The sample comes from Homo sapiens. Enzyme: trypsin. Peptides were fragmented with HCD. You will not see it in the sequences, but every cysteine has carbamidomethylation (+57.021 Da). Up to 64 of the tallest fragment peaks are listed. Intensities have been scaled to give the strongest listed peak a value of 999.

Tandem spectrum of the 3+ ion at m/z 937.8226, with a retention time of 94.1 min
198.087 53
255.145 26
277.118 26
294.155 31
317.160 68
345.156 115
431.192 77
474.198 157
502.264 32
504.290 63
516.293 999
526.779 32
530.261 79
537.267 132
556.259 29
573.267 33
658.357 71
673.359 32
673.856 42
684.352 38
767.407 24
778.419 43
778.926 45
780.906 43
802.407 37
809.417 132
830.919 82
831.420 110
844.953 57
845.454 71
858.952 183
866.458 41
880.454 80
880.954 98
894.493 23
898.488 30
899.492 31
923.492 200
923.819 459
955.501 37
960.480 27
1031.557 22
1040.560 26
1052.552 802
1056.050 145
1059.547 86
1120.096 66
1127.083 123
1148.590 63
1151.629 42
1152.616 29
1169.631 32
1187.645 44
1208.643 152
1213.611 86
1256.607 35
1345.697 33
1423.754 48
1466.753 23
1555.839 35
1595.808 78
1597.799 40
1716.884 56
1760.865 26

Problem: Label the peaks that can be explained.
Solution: 198.087 = b_2; 255.145 = y_2-NH3; 277.118 = FE internal; 294.155 = HGV internal; 317.160 = a_3; 345.156 = b_3; 474.198 = b_4; 504.290 = PLHGV internal; 516.293 = y_4; 526.779 = y_10^2; 537.267 = PGPGLD internal; 556.259 = PSELE internal; 573.267 = b_5; 673.359 = y_13^2; 673.856 = y_13^2+i; 778.419 = y_15^2; 778.926 = y_15^2+i; 802.407 = b_14^2; 830.919 = b_15^2; 831.420 = b_15^2+i; 880.454 = b_16^2; 880.954 = b_16^2+i; 899.492 = y_17^2; 955.501 = y_9; 1052.552 = y_10; 1056.050 = y_20^2; 1120.096 = y_21^2; 1148.590 = b_22^2; 1151.629 = y_11; 1169.631 = y_22^2; 1208.643 = y_12; 1256.607 = b_11; 1345.697 = y_13; 1466.753 = b_13; 1555.839 = y_15

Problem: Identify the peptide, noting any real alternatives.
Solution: [+43.0058]-PGFEVKPSELEPLHGVPGPGLDPFPR [0.99]

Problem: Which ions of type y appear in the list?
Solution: y4, y9, y10, y11, y12, y13, y15, y17, y20, y21 and y22.

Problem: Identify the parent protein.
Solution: Atrophin-1 (ATN1, P54259), residues 948 to 973.